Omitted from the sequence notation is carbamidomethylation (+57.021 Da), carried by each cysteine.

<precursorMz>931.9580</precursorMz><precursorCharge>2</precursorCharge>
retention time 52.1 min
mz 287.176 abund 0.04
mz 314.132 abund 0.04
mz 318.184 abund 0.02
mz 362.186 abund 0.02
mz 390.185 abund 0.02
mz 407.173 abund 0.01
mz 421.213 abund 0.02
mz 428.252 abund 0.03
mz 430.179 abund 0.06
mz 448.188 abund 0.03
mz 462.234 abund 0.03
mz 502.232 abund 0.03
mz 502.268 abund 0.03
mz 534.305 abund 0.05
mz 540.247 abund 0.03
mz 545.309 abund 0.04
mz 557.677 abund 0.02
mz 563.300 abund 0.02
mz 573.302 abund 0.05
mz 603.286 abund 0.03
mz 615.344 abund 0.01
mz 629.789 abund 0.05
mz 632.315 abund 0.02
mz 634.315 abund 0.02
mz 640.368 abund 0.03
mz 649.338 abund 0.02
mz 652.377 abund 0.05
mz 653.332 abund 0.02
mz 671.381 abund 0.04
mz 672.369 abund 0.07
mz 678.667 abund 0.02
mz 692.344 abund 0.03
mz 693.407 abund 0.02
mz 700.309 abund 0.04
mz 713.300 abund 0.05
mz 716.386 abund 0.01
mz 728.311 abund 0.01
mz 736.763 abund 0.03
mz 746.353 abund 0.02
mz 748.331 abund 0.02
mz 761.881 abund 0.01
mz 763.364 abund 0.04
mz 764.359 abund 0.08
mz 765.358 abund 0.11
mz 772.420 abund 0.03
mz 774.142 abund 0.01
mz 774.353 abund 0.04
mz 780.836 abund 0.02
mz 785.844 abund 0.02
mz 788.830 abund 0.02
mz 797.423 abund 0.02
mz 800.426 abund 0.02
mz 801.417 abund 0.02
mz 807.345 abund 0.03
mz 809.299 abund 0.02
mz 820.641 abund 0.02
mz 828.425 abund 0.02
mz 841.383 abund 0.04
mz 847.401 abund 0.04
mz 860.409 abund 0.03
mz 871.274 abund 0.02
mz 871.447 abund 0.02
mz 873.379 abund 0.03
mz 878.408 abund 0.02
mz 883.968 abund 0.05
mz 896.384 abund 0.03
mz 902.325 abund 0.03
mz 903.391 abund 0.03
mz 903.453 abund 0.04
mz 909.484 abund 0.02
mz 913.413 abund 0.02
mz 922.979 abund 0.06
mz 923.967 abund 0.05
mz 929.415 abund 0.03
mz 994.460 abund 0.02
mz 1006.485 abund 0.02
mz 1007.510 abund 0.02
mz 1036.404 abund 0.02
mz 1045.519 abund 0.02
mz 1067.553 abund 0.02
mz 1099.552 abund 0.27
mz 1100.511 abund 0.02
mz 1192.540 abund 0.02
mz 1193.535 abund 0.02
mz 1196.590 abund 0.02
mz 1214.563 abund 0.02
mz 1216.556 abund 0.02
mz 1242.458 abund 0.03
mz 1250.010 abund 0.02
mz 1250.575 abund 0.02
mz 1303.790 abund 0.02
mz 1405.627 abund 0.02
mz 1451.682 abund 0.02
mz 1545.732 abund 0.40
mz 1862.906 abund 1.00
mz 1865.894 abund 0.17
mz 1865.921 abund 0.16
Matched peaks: 671.381: y6, 800.426: y7 +E, 871.447: y8 +A, 1099.552: y10 +PM, 1214.563: y11 +D, 1545.732: y14 +PFS, 318.184: b3 +LGF, 649.338: b6 +PFS, 764.359: b7 +D, 1192.540: b11, 1196.590: y11-H2O, 746.353: b7-H2O, 1862.906: parent, 1193.535: b11 iso1
Peptide: LGFPFSDPMAEGPTIQR
Estimated probability: 65%
Lower-ranked matches: none

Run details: Organism of origin: Caulobacter vibrioides NA1000. Conditions of this sample: strain: NA1000; medium: PYE. The digesting enzyme was trypsin. Acquisition instrument: timsTOF Pro.